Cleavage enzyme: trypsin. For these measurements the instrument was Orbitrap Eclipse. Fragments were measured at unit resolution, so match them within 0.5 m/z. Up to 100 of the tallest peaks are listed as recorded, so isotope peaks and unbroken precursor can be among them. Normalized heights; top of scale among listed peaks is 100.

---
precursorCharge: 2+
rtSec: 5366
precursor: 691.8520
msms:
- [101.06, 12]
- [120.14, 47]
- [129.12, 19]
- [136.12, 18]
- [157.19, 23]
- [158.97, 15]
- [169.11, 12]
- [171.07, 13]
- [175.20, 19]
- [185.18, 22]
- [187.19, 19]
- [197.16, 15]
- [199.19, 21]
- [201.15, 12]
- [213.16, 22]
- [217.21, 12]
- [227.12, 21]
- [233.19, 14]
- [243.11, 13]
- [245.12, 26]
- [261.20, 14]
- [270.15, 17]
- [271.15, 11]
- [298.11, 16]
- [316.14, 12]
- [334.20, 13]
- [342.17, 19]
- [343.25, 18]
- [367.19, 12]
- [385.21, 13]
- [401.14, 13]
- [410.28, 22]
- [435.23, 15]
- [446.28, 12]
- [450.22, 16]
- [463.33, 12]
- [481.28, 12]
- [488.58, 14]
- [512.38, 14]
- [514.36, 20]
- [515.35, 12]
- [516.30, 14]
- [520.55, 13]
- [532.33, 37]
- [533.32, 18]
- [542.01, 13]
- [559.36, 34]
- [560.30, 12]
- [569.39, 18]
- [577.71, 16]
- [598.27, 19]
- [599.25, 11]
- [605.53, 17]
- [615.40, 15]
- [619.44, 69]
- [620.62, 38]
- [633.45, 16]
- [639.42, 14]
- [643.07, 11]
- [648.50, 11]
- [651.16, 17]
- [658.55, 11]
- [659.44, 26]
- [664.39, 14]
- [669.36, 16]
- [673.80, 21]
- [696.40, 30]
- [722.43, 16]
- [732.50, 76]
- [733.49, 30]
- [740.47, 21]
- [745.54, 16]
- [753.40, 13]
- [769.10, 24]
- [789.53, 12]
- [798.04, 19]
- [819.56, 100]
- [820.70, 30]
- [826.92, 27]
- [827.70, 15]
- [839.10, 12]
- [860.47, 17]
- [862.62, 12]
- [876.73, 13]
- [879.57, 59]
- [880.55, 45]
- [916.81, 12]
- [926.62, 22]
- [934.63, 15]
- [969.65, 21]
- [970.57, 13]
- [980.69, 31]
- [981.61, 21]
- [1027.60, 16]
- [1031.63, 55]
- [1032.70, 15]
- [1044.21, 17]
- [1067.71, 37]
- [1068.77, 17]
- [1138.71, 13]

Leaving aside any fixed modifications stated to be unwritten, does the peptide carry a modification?
None to report.

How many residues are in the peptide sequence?
12 residues.

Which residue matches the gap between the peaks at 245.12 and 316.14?
Here the gap is 71.02, a match for alanine (A) with its residue mass of 71.04.

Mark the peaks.
120.14 immonium F
157.19 y1-H2O
175.20 y1
217.21 a2
227.12 b2-H2O
245.12 b2
298.11 b3-H2O
316.14 b3
385.21 b4-H2O
435.23 y3
514.36 y4-H2O
532.33 y4
619.44 y5
732.50 y6
733.49 y6 iso1
879.57 y7
980.69 y8
981.61 y8 iso1
1067.71 y9
1068.77 y9 iso1
1138.71 y10

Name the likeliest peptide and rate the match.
{"EDASTFLSPLFR": "firm, 99%"}

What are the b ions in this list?
b2 and b3.

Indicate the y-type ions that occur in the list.
y1, y3, y4, y5, y6, y7, y8, y9 and y10.

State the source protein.
Fatty acyl-CoA desaturase, putative (TGME49_238950, S8F4W5), residues 127 to 138.

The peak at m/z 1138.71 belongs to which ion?
The ion y10 gives the peak at m/z 1138.71; it corresponds to the last 10 residues (ASTFLSPLFR), charge 1+.